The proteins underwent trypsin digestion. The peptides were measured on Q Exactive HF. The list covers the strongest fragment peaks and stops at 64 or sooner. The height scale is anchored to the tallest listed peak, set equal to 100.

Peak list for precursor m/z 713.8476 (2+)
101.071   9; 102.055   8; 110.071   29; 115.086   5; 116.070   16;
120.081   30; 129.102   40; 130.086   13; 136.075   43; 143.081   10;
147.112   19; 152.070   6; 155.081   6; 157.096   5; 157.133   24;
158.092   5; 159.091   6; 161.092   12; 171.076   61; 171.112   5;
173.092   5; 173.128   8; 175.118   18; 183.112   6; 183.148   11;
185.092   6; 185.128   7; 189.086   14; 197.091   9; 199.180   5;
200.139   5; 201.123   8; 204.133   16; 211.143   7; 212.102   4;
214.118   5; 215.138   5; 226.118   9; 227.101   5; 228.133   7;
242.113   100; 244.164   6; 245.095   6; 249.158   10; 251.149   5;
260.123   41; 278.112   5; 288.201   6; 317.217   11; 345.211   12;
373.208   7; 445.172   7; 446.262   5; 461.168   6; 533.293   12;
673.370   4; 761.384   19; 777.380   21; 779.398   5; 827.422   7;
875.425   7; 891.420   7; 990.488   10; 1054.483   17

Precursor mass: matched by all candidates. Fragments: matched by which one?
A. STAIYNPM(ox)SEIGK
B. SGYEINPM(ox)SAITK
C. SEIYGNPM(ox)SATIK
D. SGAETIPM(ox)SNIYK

Answer: A
For the b and y ions, the match counts are 11 for A, 1 for B, 1 for C and 1 for D.

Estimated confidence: near certain
Labelled peaks: 102.055 (imm. E) | 129.102 (y1-H2O) | 130.086 (y1-NH3) | 136.075 (imm. Y) | 147.112 (y1) | 155.081 (internal TA-H2O) | 157.133 (internal AI-CO) | 161.092 (a2) | 171.076 (b2-H2O) | 171.112 (internal IG) | 173.092 (internal TA) | 185.128 (internal AI) | 189.086 (b2) | 204.133 (y2) | 212.102 (internal NP) | 242.113 (b3-H2O) | 245.095 (internal PM(ox)) | 260.123 (b3) | 278.112 (internal YN) | 317.217 (y3) | 345.211 (a4) | 373.208 (b4) | 446.262 (y4) | 461.168 (internal PM(ox)SE) | 533.293 (y5) | 777.380 (y7) | 827.422 (y8-CH4SO) | 891.420 (y8) | 990.488 (y9-CH4SO) | 1054.483 (y9)